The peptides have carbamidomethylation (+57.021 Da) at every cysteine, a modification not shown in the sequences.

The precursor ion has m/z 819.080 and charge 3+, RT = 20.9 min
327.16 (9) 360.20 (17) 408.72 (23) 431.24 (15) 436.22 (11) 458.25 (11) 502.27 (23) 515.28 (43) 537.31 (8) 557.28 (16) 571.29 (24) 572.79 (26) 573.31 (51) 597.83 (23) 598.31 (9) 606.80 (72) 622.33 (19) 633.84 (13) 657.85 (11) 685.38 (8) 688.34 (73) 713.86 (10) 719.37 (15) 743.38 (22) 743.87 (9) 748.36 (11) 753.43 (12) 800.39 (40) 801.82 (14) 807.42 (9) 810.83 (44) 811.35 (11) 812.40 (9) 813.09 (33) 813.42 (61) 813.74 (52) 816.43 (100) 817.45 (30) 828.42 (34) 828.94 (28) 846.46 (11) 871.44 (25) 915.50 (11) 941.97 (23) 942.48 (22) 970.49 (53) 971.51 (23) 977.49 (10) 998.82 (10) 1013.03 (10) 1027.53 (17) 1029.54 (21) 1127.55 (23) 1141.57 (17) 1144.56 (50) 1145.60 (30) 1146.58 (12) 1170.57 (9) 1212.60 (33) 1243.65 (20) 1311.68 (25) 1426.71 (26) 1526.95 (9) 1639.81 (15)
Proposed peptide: AIDRTQDAVGNAVDNVKDAAAAGGR
Confidence in the match: 99%
Modifications: none; Chemical formula: C99H167N35O38; Calculated monoisotopic mass: 2454.2211 Da; Share of listed intensity explained: 69%; Bond coverage: 16 of 24; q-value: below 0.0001; Protein's organism: Myxococcus xanthus; Measured neutral mass: 2454.218 Da; Order not shown by the fragments: A1-D3, R4-D7, A22-R25
Annotated peaks:
- y9, 816.43
- y8, 688.34
- b12^2, 606.80
- p-17^3, 813.42
- b9, 970.49
- y7, 573.31
- y12, 1144.56
- y11^2, 515.28
- b7, 800.39
- y18^2, 828.42
- b12, 1212.60
- y12^2, 572.79
- b14, 1426.71
- b8, 871.44
- b13, 1311.68
- b11^2, 571.29
- b18^2, 941.97
- y6, 502.27
- y12-17, 1127.55
- y9^2, 408.72
- y16^2, 743.38
- y11, 1029.54
- y13, 1243.65
- y13^2, 622.33
- b10, 1027.53
- y4, 360.20
- b11, 1141.57
- b16, 1639.81
- y5, 431.24
- y22^3, 719.37
- y10, 915.50
- y14^2, 657.85
- b8^2, 436.22
- y10^2, 458.25
- b14^2, 713.86
- b19^2, 977.49

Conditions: The sample was taken from Myxococcus xanthus DK 1622. Conditions of this sample: strain: DK1622 background; material: cells. Enzymatic digestion was performed using trypsin. Fragmentation: HCD; instrument: Orbitrap Exploris 480.